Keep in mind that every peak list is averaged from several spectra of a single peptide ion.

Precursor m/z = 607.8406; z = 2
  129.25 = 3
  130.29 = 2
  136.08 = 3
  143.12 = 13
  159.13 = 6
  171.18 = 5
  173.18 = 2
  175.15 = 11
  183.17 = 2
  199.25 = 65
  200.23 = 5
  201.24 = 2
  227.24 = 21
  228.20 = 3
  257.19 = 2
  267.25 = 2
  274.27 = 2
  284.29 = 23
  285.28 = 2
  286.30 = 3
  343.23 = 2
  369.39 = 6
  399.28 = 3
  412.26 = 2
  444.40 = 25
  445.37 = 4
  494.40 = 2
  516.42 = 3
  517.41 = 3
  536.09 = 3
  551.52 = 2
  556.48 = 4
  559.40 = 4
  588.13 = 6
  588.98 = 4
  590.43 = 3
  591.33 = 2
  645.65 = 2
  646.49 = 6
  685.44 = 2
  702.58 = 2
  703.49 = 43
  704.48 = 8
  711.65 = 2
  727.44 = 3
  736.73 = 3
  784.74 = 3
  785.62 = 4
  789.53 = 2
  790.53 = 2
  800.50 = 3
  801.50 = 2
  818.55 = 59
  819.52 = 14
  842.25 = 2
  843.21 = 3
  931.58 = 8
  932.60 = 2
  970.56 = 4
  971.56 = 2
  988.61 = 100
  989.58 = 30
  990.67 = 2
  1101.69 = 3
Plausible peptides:
1) LIGIDGSDGIVR [very high, 99%]
Mods: none
Chemical formula: C52H91N15O18
Theoretical neutral mass: 1213.6667 Da
Intensity explained: 77%
Bonds covered: 10 of 11
Residues whose order the peaks leave open: G9-I10
Peak labels: y1 at 175.15, a2 at 199.25, b2 at 227.24, b3-17 at 267.25, y2 at 274.27, b3 at 284.29, y4 at 444.40, y4 M+1 at 445.37, b5-18 at 494.40, y5 at 559.40, y6 at 646.49, y7-18 at 685.44, y7 at 703.49, y7 M+1 at 704.48, y8 at 818.55, y8 M+1 at 819.52, y9 at 931.58, y9 M+1 at 932.60, y10-18 at 970.56, y10 at 988.61, y10 M+1 at 989.58, y11 at 1101.69

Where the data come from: This sample is of Zea mays origin. The spectra were recorded with HCD fragmentation. Fragment masses are of low resolution, good to about 0.5 m/z.